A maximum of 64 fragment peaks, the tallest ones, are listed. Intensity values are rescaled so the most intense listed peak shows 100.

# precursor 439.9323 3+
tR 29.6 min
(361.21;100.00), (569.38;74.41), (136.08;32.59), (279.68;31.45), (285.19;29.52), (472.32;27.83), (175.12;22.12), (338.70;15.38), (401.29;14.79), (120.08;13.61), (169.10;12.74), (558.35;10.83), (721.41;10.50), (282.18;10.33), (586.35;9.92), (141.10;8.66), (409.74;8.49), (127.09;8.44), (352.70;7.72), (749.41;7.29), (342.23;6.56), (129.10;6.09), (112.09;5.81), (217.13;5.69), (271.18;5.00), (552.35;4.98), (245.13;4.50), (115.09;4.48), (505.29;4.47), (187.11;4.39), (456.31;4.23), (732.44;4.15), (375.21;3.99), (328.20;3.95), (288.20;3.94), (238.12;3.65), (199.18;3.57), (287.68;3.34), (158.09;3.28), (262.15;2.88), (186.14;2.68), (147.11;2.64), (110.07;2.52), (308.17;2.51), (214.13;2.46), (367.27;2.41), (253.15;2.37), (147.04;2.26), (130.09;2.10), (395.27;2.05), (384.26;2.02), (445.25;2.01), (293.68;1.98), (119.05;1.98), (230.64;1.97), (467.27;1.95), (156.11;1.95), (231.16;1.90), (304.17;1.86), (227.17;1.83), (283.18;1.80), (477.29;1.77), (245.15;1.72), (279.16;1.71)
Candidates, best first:
1) [+57.0215]-RKPFYPALIR	75%
2) RK[+57.0215]PFYPALIR	10%
The doubt is over which residue is modified.
Protein: Nucleoside diphosphate kinase, mitochondrial (NME4, O00746)
Peak labels for the leading candidate:
(361.21;100.00) [n/a], (569.38;74.41) [y5], (136.08;32.59) [imm(Y)], (279.68;31.45) [n/a], (285.19;29.52) [y5(2+)], (472.32;27.83) [y4], (175.12;22.12) [y1], (338.70;15.38) [n/a], (401.29;14.79) [y3], (120.08;13.61) [imm(F)], (169.10;12.74) [internal-PA], (558.35;10.83) [a4], (721.41;10.50) [a5], (282.18;10.33) [internal-PAL], (586.35;9.92) [b4], (141.10;8.66) [internal-PA-CO], (409.74;8.49) [n/a], (127.09;8.44) [n/a], (352.70;7.72) [n/a], (749.41;7.29) [b5], (342.23;6.56) [b2], (129.10;6.09) [n/a], (112.09;5.81) [imm(R-NH3)], (217.13;5.69) [internal-PF-CO], (271.18;5.00) [y2-NH3], (552.35;4.98) [y5-NH3], (245.13;4.50) [internal-PF], (115.09;4.48) [n/a], (505.29;4.47) [n/a], (187.11;4.39) [n/a], (456.31;4.23) [n/a], (732.44;4.15) [y6], (375.21;3.99) [b5(2+)], (328.20;3.95) [n/a], (288.20;3.94) [y2], (238.12;3.65) [n/a], (199.18;3.57) [internal-LI-CO], (287.68;3.34) [n/a], (158.09;3.28) [y1-NH3], (262.15;2.88) [n/a], (186.14;2.68) [a1], (147.11;2.64) [n/a], (110.07;2.52) [n/a], (308.17;2.51) [n/a], (214.13;2.46) [b1], (367.27;2.41) [n/a], (253.15;2.37) [n/a], (147.04;2.26) [n/a], (130.09;2.10) [n/a], (395.27;2.05) [internal-PALI], (384.26;2.02) [y3-NH3], (445.25;2.01) [n/a], (293.68;1.98) [b4(2+)], (119.05;1.98) [n/a], (230.64;1.97) [n/a], (467.27;1.95) [n/a], (156.11;1.95) [n/a], (231.16;1.90) [n/a], (304.17;1.86) [n/a], (227.17;1.83) [internal-LI], (283.18;1.80) [n/a], (477.29;1.77) [n/a], (245.15;1.72) [n/a], (279.16;1.71) [n/a]

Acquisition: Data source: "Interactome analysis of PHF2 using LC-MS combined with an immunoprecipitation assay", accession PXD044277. Sample source (organism): Homo sapiens. The protease here was trypsin. Acquisition details: instrument Q Exactive, fragmentation HCD.